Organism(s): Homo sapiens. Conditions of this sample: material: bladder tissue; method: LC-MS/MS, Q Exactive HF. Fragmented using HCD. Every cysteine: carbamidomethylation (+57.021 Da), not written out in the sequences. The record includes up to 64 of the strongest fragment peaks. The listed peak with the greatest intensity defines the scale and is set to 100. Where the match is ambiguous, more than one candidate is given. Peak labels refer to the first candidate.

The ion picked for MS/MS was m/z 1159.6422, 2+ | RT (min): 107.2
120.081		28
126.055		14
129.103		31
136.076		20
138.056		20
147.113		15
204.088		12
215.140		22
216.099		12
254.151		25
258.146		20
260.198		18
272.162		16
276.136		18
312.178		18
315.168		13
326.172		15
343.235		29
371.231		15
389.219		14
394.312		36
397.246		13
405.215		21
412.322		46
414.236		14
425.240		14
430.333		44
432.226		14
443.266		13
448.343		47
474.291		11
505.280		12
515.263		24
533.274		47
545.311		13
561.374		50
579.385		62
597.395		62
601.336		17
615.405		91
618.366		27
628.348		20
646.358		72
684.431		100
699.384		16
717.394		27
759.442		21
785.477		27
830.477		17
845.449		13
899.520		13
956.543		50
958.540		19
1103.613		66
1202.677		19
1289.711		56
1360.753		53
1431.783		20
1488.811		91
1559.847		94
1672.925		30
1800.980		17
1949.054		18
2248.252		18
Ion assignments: {"y1+ +K": 147.113, "y2+ +I": 260.198, "y4+ +DV": 474.291, "y6+ +PL": 684.431, "y7+ +T": 785.477, "y8+ +N": 899.520, "y9+ +G": 956.543, "y10+ +F": 1103.613, "y11+ +V": 1202.677, "y12+ +S": 1289.711, "y13+ +A": 1360.753, "y14+ +A": 1431.783, "y15+ +G": 1488.811, "y16+ +A": 1559.847, "y17+ +I": 1672.925, "y19+ +GA": 1800.980, "b2+ +IT": 215.140, "b3+ +G": 272.162, "b4+ +V": 371.231, "b7+ +FGA": 646.358, "b8+ +I": 759.442, "b9+ +A": 830.477, "b11+ +GA": 958.540, "y1-H2O+": 129.103, "b3-H2O+": 254.151, "b7-H2O+": 628.348, "a4+": 343.235, "a7+": 618.366, "internal NT": 216.099, "internal TGV": 258.146, "internal FGA": 276.136, "internal PLD": 326.172, "internal FGAI": 389.219, "internal TGVF": 405.215, "internal PLDV": 425.240, "Imm-F": 120.081}
Assignment: ITGVFGAIAGAASVFGNTPLDVIK
How sure: 0.99
PTMs: none; Elemental formula: C107H172N26O31; Intensity explained: 59%; Organism: Homo sapiens; Measured neutral mass: 2317.270 Da; Order taken from the database: I1-T2, G6-A7, P19-L20, D21-V22